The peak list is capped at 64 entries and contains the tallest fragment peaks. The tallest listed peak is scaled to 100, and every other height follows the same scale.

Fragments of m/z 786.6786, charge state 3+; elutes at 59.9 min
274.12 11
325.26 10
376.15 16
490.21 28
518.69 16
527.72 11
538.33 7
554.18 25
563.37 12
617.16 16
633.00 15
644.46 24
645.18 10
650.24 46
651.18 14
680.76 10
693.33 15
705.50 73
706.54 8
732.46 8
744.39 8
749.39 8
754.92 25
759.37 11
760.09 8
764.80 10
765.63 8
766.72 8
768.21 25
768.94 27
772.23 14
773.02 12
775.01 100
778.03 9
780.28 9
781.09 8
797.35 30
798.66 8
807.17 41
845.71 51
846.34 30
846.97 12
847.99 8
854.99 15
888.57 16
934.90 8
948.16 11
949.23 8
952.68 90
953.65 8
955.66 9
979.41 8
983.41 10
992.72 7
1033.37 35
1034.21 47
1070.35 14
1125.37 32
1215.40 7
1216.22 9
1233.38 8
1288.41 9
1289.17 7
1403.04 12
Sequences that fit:
- [TMT6plex]-SC[Carbamidomethyl]DC[Carbamidomethyl]SNTAYDGTFC[Carbamidomethyl]NK[TMT6plex]	0.99
Modifications: a TMT 6/10/11-plex tag on the N-terminus, carbamidomethylation on C2, carbamidomethylation on C4, carbamidomethylation on C14 and a TMT 6/10/11-plex tag on K16; Formula: C90[13C]8H150N24[15N]2O35S3; Calculated monoisotopic mass: 2357.0128 Da; Backbone bonds with an ion: 8 of 15; Observed mass: 2357.014 Da
Fragment annotation: y1 at 376.15; y2 at 490.21; y3 at 650.24; y4 at 797.35; y7 at 1070.35; y8 at 1233.38; y8^2 at 617.16; y11^2 at 760.09; b7^2 at 527.72; b8 at 1125.37; b8^2 at 563.37; b9 at 1288.41; b9^2 at 645.18; b13^2 at 854.99; b14^2 at 934.90; y4-NH3 at 780.28; y8-H2O at 1215.40; b8-H2O^2 at 554.18; b10-H2O^2 at 693.33; b12-H2O^2 at 772.23; b13-H2O^2 at 845.71; y3 isotope at 651.18

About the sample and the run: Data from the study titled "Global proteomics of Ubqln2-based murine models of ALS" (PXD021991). Species listed for the study: Homo sapiens and Mus musculus. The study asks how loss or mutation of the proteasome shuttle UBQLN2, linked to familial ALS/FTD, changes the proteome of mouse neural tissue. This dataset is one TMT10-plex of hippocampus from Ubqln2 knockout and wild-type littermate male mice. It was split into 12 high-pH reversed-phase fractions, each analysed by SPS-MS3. Recorded for this sample: material: hippocampus; tmt channels: Ubqln2 knockout and wild type littermates mixed; method: TMT10-plex SPS-MS3, Orbitrap Fusion; fraction: 12. The enzyme used for digestion was trypsin. Fragmentation was done with CID. Fragment tolerance: 0.5 m/z.